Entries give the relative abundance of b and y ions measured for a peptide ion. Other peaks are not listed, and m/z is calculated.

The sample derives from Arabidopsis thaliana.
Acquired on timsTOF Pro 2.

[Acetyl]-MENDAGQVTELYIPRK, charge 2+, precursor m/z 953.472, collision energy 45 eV
400.267	100	y(3)
417.144	82	b(3)
513.351	93	y(4)
532.171	51	b(4)
603.208	75	b(5)
660.229	59	b(6)
676.414	90	y(5)
788.288	53	b(7)
789.498	19	y(6)
887.356	52	b(8)
918.541	52	y(7)
988.404	62	b(9)
1019.588	45	y(8)
1118.657	60	y(9)
1230.531	44	b(11)
1246.715	40	y(10)
1303.737	75	y(11)
1374.774	57	y(12)
1393.594	52	b(12)

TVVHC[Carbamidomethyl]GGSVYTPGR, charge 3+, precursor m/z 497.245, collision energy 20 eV
329.193	46	y(3)
430.241	90	y(4)
593.304	100	y(5)
597.281	10	b(5)
798.356	99	b(8)
897.425	56	b(9)
1060.488	47	b(10)
1161.536	61	b(11)

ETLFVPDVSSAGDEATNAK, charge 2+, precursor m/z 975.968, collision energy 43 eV
344.182	51	b(3)
491.250	27	b(4)
590.318	100	b(5)
687.371	32	b(6)
802.398	26	b(7)
876.406	34	y(9)
1050.470	37	y(11)
1149.538	11	y(12)
1361.618	30	y(14)
1460.686	23	y(15)

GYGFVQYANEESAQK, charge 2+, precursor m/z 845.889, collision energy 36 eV
278.114	87	b(3)
346.208	80	y(3)
425.182	94	b(4)
524.250	77	b(5)
652.309	57	b(6)
805.369	54	y(7)
815.372	100	b(7)
876.406	14	y(8)
1039.469	66	y(9)
1167.528	99	y(10)
1266.596	57	y(11)

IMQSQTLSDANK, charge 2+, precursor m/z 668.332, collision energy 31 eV
245.132	46	b(2)
261.156	48	y(2)
332.193	28	y(3)
373.190	40	b(3)
447.220	36	y(4)
460.222	34	b(4)
534.252	100	y(5)
588.281	54	b(5)
647.336	47	y(6)
689.329	26	b(6)
748.384	54	y(7)
876.442	4	y(8)
889.445	34	b(8)
963.474	25	y(9)
1004.472	32	b(9)
1075.509	33	b(10)
1091.533	30	y(10)
1222.573	16	y(11)

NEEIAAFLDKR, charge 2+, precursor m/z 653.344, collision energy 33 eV
303.214	19	y(2)
373.135	51	b(3)
418.241	72	y(3)
486.219	59	b(4)
557.257	100	b(5)
678.393	62	y(5)
749.430	99	y(6)
820.468	99	y(7)
1062.594	55	y(9)

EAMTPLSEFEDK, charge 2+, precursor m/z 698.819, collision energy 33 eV
332.127	53	b(3)
433.175	77	b(4)
754.325	90	y(6)
964.462	93	y(8)
1196.550	100	y(10)

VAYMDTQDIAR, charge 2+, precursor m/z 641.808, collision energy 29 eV
334.176	68	b(3)
602.326	57	y(5)
703.373	31	y(6)
818.400	56	y(7)
949.441	100	y(8)
1112.504	49	y(9)

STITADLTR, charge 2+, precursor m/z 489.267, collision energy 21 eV
504.278	75	y(4)
575.315	100	y(5)
676.362	8	y(6)
789.446	25	y(7)
890.494	36	y(8)

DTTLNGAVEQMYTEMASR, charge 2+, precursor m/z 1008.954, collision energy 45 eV
333.188	100	y(3)
431.214	99	b(4)
545.257	24	b(5)
602.278	55	b(6)
694.319	79	y(6)
901.426	45	b(9)
1029.485	38	b(10)
1116.481	48	y(9)
1245.524	31	y(10)

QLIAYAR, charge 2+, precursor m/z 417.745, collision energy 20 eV
246.156	75	y(2)
409.219	50	y(3)
480.257	100	y(4)
593.341	58	y(5)
706.425	41	y(6)

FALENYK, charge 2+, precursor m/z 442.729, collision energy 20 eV
424.219	41	y(3)
461.239	36	b(4)
553.262	31	y(4)
666.346	100	y(5)
737.383	33	y(6)

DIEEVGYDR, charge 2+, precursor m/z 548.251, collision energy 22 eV
358.161	40	b(3)
487.203	14	b(4)
510.231	100	y(4)
586.272	62	b(5)
609.299	57	y(5)
738.342	35	y(6)
867.384	49	y(7)